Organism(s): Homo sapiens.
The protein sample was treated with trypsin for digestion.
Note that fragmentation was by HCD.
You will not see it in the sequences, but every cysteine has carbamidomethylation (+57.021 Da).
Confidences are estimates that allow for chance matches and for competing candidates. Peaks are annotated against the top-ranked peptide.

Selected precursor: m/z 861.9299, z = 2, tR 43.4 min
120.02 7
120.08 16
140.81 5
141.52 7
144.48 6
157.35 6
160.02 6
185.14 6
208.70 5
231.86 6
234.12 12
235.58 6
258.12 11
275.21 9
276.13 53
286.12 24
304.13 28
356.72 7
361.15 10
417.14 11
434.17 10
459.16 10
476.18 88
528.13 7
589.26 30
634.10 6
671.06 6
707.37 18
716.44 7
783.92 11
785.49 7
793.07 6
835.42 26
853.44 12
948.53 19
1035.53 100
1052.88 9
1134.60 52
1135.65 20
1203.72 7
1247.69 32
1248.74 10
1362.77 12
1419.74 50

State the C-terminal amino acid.
K, lysine.

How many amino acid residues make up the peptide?
A total of 15 residues.

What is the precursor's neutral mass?
1721.845 Da, found by subtracting 1.00728 from the m/z and multiplying the difference by 2.

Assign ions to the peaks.
y2	275.21
y6	707.37
y7	835.42
y9	1035.53
y10	1134.60
y11	1247.69
y13	1419.74
b2	304.13
b3	361.15
b4	476.18
b5	589.26
b2-H2O	286.12
b4-NH3	459.16
a2	276.13
imm F	120.08

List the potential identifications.
(+42.01)-NFGDLVSIQSESEKK
Assignment confidence: 99%
Alternatives: nothing close

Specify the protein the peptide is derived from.
Macrophage mannose receptor 1 (MRC1, P22897), residues 831 to 845.

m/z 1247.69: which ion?
That peak, m/z 1247.69, is y11: the last 11 residues (LVSIQSESEKK), charge 1+.

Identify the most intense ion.
For m/z 1035.53, the assignment is y9: the last 9 residues (SIQSESEKK), charge 1+.